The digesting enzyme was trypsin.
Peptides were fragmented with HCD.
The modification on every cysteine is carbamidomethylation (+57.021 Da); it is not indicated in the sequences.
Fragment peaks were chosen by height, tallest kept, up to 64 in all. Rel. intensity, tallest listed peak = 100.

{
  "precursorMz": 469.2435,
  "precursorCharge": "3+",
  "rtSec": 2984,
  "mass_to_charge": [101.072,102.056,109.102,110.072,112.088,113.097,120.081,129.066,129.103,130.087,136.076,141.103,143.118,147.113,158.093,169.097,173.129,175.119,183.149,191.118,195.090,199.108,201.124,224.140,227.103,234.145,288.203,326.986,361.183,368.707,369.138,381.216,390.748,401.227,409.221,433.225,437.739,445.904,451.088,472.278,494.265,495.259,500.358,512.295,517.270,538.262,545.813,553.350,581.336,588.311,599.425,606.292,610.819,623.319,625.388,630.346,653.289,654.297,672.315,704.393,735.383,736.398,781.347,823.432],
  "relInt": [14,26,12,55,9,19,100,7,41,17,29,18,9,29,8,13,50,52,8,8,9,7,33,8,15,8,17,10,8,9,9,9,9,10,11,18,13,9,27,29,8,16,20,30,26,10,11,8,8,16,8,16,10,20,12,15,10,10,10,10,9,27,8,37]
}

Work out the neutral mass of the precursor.
The neutral mass is 1404.709 Da, from (m/z − 1.00728) × 3.

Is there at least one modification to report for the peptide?
None to report.

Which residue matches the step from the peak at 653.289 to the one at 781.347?
A residue mass of 128.059, that of glutamine (Q), matches the observed gap of 128.058.

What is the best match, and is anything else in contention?
HGTLEDQLSHLR 99%

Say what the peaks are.
101.072	immonium Q
102.056	immonium E
110.072	immonium H
112.088	immonium R-NH3
158.093	y1-NH3
175.119	y1
195.090	b2
288.203	y2
368.707	y6-NH3 2+
409.221	b4
512.295	y4
538.262	b5
625.388	y5
653.289	b6
781.347	b7